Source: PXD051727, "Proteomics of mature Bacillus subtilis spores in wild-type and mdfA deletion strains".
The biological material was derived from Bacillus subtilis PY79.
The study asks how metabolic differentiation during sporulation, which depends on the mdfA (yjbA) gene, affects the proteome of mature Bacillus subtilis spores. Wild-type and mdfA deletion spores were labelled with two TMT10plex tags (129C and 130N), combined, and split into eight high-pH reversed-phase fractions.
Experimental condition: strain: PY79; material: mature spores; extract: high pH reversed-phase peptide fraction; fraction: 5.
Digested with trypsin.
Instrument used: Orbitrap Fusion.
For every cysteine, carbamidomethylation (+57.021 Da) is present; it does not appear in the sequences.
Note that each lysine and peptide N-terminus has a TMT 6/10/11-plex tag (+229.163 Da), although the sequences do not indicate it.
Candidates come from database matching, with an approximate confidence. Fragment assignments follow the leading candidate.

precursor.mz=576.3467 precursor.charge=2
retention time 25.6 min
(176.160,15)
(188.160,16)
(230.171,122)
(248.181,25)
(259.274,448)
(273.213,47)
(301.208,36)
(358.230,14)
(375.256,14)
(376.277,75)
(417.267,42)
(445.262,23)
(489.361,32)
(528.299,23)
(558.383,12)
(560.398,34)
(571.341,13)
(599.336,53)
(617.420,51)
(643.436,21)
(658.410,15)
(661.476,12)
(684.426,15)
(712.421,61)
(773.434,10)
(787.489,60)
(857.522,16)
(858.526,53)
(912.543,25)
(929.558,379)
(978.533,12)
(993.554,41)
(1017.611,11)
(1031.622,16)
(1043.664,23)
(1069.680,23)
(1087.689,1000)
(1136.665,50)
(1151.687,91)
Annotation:
whole tag: 230.171
a(1): 273.213
b(1): 301.208
b(2): 358.230
y(1): 376.277
a(3): 417.267
b(3): 445.262
y(2): 489.361
b(4)-64: 528.299
y(3): 560.398
b(5)-64: 599.336
y(4)-64: 643.436
b(6)-64: 712.421
y(6)-64: 787.489
parent: 1151.687
Interpretation: AGSM(+15.99)AIK - 0.90
PTMs: oxidation on M4; Molecular formula: C44[13C]8H92N10[15N]2O14S; Intensity explained: 24%; Backbone bonds with an ion: 6 of 6; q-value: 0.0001; Species: Bacillus subtilis; Neutral mass: 1150.679 Da